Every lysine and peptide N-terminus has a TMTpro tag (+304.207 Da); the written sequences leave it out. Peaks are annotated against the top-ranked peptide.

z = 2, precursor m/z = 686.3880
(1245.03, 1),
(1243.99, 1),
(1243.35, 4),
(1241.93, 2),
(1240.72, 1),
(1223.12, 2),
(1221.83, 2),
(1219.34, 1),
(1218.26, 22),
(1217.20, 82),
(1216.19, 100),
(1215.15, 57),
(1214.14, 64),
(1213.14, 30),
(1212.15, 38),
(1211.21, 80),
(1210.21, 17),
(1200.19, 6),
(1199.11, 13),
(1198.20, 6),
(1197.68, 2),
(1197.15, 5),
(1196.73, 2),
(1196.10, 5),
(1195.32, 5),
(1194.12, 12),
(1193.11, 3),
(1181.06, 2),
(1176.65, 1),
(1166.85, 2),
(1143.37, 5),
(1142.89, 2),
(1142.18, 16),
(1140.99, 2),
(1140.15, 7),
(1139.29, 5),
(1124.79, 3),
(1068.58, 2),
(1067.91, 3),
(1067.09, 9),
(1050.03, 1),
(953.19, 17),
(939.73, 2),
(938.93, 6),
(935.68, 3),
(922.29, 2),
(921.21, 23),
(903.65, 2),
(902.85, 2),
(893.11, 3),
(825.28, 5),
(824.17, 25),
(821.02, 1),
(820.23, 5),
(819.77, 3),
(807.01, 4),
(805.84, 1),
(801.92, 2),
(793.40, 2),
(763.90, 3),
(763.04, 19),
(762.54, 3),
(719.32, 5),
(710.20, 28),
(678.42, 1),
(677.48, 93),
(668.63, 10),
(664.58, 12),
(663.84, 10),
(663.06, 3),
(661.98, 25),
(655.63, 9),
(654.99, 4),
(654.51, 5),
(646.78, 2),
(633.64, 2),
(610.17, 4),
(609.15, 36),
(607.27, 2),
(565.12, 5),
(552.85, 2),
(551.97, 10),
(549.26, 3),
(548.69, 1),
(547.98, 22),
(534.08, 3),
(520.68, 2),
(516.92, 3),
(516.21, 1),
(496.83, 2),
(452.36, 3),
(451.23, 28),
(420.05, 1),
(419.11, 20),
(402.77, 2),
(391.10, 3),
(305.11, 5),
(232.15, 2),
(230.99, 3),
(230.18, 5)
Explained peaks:
y(1)+	451.23
y(2)+	551.97
y(3)+	609.15
y(4)+	710.20
y(5)+	824.17
y(6)+	953.19
b(1)+	419.11
b(2)+	547.98
b(3)+	661.98
b(4)+	763.04
b(5)+	820.23
b(6)+	921.21
y(2)-H2O+	534.08
a(1)+	391.10
parent-H2O++	677.48
b(1)+ 13C	420.05
y(1)+ 13C	452.36
y(2)+ 13C	552.85
y(3)+ 13C	610.17
b(3)+ 13C	663.06
b(4)+ 13C	763.90
y(5)+ 13C	825.28
b(6)+ 13C	922.29
Potential peptides:
1. NENTGTK (99%)
Mods: only the fixed ones
Formula: C45[13C]14H100N12[15N]4O20
Monoisotopic mass: 1370.7651 Da
Matched intensity: 33%
Neutral mass: 1370.761 Da

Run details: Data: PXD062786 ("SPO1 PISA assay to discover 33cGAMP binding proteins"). Biological source: Bacillus phage SPO1. Recorded for this sample: material: phage-infected cell lysate; extract: soluble protein after heat treatment (PISA); multiplexed conditions: buffer control, 3′3′-cGAMP 200 µM, 3′3′-cGG 200 µM; heat gradient 48–58 °C. enzyme=trypsin. Instrument: Orbitrap Eclipse, CID. Fragment m/z values are accurate only to about 0.5.